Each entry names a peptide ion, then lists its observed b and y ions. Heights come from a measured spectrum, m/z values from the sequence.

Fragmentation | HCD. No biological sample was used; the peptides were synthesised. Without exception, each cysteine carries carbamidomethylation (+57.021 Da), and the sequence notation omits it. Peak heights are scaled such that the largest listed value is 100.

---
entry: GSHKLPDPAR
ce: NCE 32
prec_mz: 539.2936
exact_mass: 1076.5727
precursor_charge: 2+
MZ: [175.1190, 282.1197, 343.2088, 410.2146, 467.2669, 523.2987, 555.2885, 620.3515, 668.3726, 735.3784, 796.4676]
rel_int: [18, 18, 100, 24, 18, 44, 52, 2, 40, 17, 24]
assignment: ["y1", "b3", "y3", "b4", "y8²⁺", "b5", "y5", "b6", "y6", "b7", "y7"]

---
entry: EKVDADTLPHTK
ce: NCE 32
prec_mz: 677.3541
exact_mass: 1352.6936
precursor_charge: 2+
MZ: [147.1128, 248.1605, 258.1448, 357.2133, 385.2194, 472.2402, 482.2722, 543.2773, 553.7775, 595.3562, 604.3013, 612.8328, 696.4039, 811.4308, 872.4360, 882.4680, 997.4949, 1096.5634]
rel_int: [9, 20, 21, 40, 9, 8, 100, 4, 3, 4, 5, 15, 20, 27, 11, 30, 73, 67]
assignment: ["y1", "y2", "b2", "b3", "y3", "b4", "y4", "b5", "b10²⁺", "y5", "b11²⁺", "y11²⁺", "y6", "y7", "b8", "y8", "y9", "y10"]

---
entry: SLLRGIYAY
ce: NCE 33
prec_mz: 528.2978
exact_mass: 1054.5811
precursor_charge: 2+
MZ: [182.0812, 201.1234, 253.1183, 314.2074, 320.7107, 402.2423, 416.1816, 437.7609, 470.3085, 527.3300, 640.4141, 742.3882, 803.4774, 855.4723, 874.5145, 968.5564]
rel_int: [100, 6, 30, 1, 1, 1, 2, 1, 7, 4, 38, 5, 70, 20, 62, 1]
assignment: ["y1", "b2", "y2", "b3", "b6²⁺", "b7²⁺", "y3", "b8²⁺", "b4", "b5", "b6", "y6", "b7", "y7", "b8", "y8"]

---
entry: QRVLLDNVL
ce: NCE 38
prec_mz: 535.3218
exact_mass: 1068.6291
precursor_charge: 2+
MZ: [132.1019, 231.1703, 249.1634, 285.1670, 305.7054, 363.2189, 384.2354, 420.2403, 469.7745, 497.3195, 573.3243, 610.4035, 686.4083, 725.4304, 839.4734, 938.5418]
rel_int: [14, 5, 2, 6, 1, 2, 7, 1, 1, 27, 1, 18, 1, 97, 100, 4]
assignment: ["y1", "y2", "b4²⁺", "b2", "b5²⁺", "b6²⁺", "b3", "b7²⁺", "b8²⁺", "b4", "y5", "b5", "y6", "b6", "b7", "b8"]

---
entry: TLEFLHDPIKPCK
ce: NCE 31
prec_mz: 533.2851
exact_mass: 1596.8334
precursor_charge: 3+
MZ: [147.1128, 215.1390, 307.1435, 344.1816, 371.2001, 371.7177, 404.1962, 429.2311, 491.2500, 497.7606, 532.2912, 533.7820, 554.3026, 627.8368, 692.3581, 726.3712, 741.3930, 742.4280, 748.9001, 856.4199, 857.4550, 994.5139]
rel_int: [15, 46, 4, 8, 2, 19, 37, 3, 2, 25, 9, 12, 17, 32, 100, 2, 24, 29, 11, 5, 13, 5]
assignment: ["y1", "b2", "y2", "b3", "b6²⁺", "y6²⁺", "y3", "y7²⁺", "b4", "y8²⁺", "y4", "b9²⁺", "y9²⁺", "y10²⁺", "y11²⁺", "b12²⁺", "b6", "y6", "y12²⁺", "b7", "y7", "y8"]

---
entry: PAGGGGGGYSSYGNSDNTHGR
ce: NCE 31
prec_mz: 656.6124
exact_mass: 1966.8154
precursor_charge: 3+
MZ: [169.0972, 175.1190, 226.1186, 232.1404, 369.1993, 393.6781, 450.6996, 470.2470, 479.2103, 511.2259, 560.7419, 584.2899, 604.2579, 647.7740, 674.2892, 699.3169, 757.8163, 761.3213, 786.3271, 786.3489, 848.3533, 871.8593, 900.3701, 900.3918, 935.8886, 957.4133, 1120.4767, 1207.5087, 1294.5406]
rel_int: [51, 11, 24, 38, 24, 12, 18, 15, 29, 28, 34, 26, 18, 39, 17, 39, 12, 17, 58, 58, 38, 20, 96, 96, 63, 100, 34, 19, 19]
assignment: ["b2", "y1", "b3", "y2", "y3", "y7²⁺", "y8²⁺", "y4", "y9²⁺", "b8", "y10²⁺", "y5", "y11²⁺", "y12²⁺", "b9", "y6", "y14²⁺", "b10", "y15²⁺", "y7", "b11", "y18²⁺", "y19²⁺", "y8", "y20²⁺", "y9", "y10", "y11", "y12"]

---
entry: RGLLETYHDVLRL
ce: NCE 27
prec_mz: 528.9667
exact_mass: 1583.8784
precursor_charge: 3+
MZ: [132.1019, 288.2030, 376.7243, 401.2871, 440.2980, 458.2560, 485.7589, 508.7798, 543.2723, 569.3406, 592.8066, 615.3824, 670.3882, 752.4413, 833.4516]
rel_int: [35, 11, 90, 9, 11, 16, 32, 16, 37, 31, 8, 100, 35, 43, 66]
assignment: ["y1", "y2", "y6²⁺", "y3", "b4", "y7²⁺", "b8²⁺", "y8²⁺", "b9²⁺", "b5", "b10²⁺", "y5", "b6", "y6", "b7"]